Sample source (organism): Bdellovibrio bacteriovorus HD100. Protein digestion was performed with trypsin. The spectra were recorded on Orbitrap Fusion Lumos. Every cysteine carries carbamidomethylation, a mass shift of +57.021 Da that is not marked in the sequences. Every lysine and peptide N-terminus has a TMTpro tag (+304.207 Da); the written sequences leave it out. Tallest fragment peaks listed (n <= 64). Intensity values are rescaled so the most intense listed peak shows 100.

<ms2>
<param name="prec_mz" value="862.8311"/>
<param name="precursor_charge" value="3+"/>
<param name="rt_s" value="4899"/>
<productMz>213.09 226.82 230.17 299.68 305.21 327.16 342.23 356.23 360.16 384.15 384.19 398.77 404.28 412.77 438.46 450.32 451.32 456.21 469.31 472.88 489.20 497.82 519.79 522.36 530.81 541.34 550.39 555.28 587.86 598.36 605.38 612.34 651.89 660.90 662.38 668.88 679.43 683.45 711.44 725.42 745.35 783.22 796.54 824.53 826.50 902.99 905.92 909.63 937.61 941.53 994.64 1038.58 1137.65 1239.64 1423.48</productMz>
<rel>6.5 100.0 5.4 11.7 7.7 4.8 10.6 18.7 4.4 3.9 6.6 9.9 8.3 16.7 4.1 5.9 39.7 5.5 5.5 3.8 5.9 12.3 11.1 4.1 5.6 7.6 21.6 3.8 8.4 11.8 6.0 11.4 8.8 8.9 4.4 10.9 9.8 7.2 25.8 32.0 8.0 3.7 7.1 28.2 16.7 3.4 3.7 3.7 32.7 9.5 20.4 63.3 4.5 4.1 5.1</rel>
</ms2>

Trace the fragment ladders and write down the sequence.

The precursor m/z of 862.8311 at charge 3+ translates to a neutral mass of 2585.471 Da.

The y ladder begins at 19.018 (water plus a proton) and is read from the C-terminus:
y1 451.32: +432.30 = K(+304.21)
y2 550.39: +99.07 = V
y3 679.43: +129.04 = E
y4 826.50: +147.07 = F
y5 941.53: +115.03 = D
y6 1038.58: +97.05 = P
y7 1137.65: +99.07 = V
Step from the final y ion to the whole peptide (MH+): 1448.83 = a stretch that the mass alone does not identify

The b ladder begins at 1.007 (a proton) and is read from the N-terminus:
b1 404.28: +403.27 = V with the terminal +304.21
b2 541.34: +137.06 = H
b3 598.36: +57.02 = G
b4 711.44: +113.08 = L/I
b5 824.53: +113.09 = L/I
b6 937.61: +113.08 = L/I
b7 994.64: +57.03 = G

Across the two ladders, b 994.64 to the complement of y 1137.65: 455.20 = a stretch that the mass alone does not identify

Reading, N- to C-terminus: VHGLLLG[455.20]VPDFEVK (unresolved stretches are given as masses). Leu and Ile weigh the same, so both are written L.

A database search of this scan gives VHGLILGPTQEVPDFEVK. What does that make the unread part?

455.20 = PTQE (calculated 455.202)
Peptide mass: 2585.471 Da (calculated).

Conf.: almost certain
Fragment matches: 451.32 (y1), 550.39 (y2), 679.43 (y3), 826.50 (y4), 941.53 (y5), 1038.58 (y6), 519.79 (y6^2), 1137.65 (y7), 404.28 (b1), 541.34 (b2), 598.36 (b3), 299.68 (b3^2), 711.44 (b4), 356.23 (b4^2), 824.53 (b5), 412.77 (b5^2), 937.61 (b6), 469.31 (b6^2), 994.64 (b7), 497.82 (b7^2), 660.90 (b10^2), 725.42 (b11^2), 587.86 (b9-H2O^2), 651.89 (b10-H2O^2), 683.45 (a4), 796.54 (a5), 909.63 (a6), 213.09 (internal PD), 327.16 (internal PTQ), 360.16 (internal PDF), 384.19 (internal GPTQ), 456.21 (internal PTQE), 489.20 (internal PDFE), 555.28 (internal PTQEV), 305.21 (intact tag)